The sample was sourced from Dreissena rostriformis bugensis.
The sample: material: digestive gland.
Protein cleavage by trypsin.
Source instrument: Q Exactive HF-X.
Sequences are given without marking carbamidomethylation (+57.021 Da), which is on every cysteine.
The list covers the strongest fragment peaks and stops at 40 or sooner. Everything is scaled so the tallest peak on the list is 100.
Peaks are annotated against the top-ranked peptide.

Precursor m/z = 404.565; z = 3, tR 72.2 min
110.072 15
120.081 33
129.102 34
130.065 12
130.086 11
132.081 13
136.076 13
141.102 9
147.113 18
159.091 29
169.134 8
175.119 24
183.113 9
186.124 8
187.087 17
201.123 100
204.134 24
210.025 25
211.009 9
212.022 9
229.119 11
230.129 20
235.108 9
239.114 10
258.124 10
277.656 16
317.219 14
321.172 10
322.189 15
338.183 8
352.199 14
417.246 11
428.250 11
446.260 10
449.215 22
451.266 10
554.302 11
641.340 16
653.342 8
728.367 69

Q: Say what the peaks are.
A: y1-18 129.10, y2 204.13, y1 147.11, immonium H 110.07, y3 317.22, b3 352.20, y1-17 130.09, y4-18 428.25, y4 446.26, b4 451.27, b6 653.34, y2-18 186.12

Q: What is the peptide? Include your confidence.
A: LTHVMALELGK 99%
Probably mixed in: DLAWSSHLER, 3+, precursor 405.20. Ions: y1 175.12, b2 229.12, y3 417.25, y4 554.30, y5 641.34, y6 728.37